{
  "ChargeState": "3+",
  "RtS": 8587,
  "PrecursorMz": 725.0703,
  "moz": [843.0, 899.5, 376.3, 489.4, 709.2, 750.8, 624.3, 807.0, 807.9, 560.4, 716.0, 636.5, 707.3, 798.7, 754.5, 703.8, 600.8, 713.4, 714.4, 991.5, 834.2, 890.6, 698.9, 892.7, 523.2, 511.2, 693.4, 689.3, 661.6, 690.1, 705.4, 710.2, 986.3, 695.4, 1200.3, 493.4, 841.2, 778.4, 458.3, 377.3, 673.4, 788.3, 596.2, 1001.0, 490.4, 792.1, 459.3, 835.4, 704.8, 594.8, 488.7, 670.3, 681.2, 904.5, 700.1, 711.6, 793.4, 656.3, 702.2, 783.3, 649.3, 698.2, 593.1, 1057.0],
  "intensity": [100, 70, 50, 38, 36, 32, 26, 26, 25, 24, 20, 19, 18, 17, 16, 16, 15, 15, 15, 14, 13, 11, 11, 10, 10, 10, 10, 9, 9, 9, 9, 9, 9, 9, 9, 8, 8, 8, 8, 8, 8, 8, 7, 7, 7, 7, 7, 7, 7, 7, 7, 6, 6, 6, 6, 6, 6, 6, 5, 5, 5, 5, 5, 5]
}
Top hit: [TMT6plex]-QWQTNVDVANDLALK[TMT6plex]
Chance of being right: 0.99
Molecular formula: C91[13C]8H159N23[15N]2O29
Mass error: -2.5 ppm
Intensity explained: 45%
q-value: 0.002
From protein: Dystrophin (DMD, P11532)
Position in protein: 2632-2646
Species: Homo sapiens
Measured neutral mass: 2172.189 Da
Fragment matches: 376.3 (y1+); 377.3 (y1+ isotope); 489.4 (y2+); 490.4 (y2+ isotope); 560.4 (y3+); 600.8 (b8++); 636.5 (b9++); 673.4 (y4+); 693.4 (b10++); 750.8 (b11++); 798.7 (b12-H2O++); 834.2 (b13-H2O++); 843.0 (b13++); 890.6 (b14-H2O++); 899.5 (b14++)

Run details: The sample analysed here came from Homo sapiens. The sample: run type: fraction series; material: hiPSC-derived pancreatic endocrine cells and adult pancreatic islets (mixed in TMT pool); extract: basic pH reversed-phase peptide fraction. For digestion, trypsin was used. Note that the data were acquired on Orbitrap Fusion with CID fragmentation. Fragment masses are of low resolution, good to about 0.5 m/z.